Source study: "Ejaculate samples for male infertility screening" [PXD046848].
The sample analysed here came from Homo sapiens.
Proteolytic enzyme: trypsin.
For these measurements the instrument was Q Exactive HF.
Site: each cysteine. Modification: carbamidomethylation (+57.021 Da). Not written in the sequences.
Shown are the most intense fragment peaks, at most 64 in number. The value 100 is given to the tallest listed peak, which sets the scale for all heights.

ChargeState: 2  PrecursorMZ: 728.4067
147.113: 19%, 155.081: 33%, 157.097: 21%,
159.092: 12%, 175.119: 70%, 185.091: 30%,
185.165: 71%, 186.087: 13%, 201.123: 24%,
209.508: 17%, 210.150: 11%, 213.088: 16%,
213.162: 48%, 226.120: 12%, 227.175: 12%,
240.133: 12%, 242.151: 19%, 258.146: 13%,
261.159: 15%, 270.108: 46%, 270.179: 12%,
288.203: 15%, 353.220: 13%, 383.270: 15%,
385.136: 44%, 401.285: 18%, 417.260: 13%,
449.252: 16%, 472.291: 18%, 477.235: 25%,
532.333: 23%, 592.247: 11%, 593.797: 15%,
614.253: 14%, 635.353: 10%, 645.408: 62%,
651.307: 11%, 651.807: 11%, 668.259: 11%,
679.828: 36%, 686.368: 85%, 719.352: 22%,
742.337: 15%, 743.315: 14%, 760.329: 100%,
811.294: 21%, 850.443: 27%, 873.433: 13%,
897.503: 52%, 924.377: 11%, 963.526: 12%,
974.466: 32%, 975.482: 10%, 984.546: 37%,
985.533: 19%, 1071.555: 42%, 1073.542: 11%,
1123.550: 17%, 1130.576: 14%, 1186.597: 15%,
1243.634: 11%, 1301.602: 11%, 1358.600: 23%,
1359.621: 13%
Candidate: VILGVTIPADSNEK [99%]
PTMs: none | Molecular formula: C64H110N16O22 | Precursor mass error: +0.5 ppm | Share of listed intensity explained: 21% | Backbone bonds with an ion: 8 of 13 | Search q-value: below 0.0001 | Organism: Homo sapiens | Measured neutral mass: 1454.799 Da | Order not fixed by the main ion series: V1-I2, I7-A9, S11-E13
Ions assigned: [(147.113, "y1"), (185.165, "a2"), (213.162, "b2"), (258.146, "y2-H2O"), (270.179, "internal LGV"), (383.270, "b4"), (477.235, "y4"), (592.247, "y5"), (742.337, "y7-H2O"), (743.315, "y7-NH3"), (873.433, "y8"), (974.466, "y9"), (1073.542, "y10"), (1130.576, "y11"), (1243.634, "y12")]